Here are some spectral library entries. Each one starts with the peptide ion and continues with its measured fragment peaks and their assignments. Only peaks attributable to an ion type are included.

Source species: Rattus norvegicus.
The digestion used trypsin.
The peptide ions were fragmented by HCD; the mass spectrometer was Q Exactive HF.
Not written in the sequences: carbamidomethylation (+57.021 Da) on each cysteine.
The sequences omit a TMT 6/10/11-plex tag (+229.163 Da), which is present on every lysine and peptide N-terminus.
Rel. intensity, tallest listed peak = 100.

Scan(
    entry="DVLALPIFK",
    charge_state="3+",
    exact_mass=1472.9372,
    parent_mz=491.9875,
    ions=[(120.081, 82, "Imm-F"), (230.170, 72, "tag ion"), (345.197, 17, "b1"), (376.276, 94, "y1"), (444.267, 16, "b2"), (523.346, 97, "y2"), (557.349, 35, "b3"), (628.388, 100, "b4"), (636.428, 25, "y3"), (733.490, 31, "y4"), (741.470, 40, "b5")]
)
P(correct): 0.99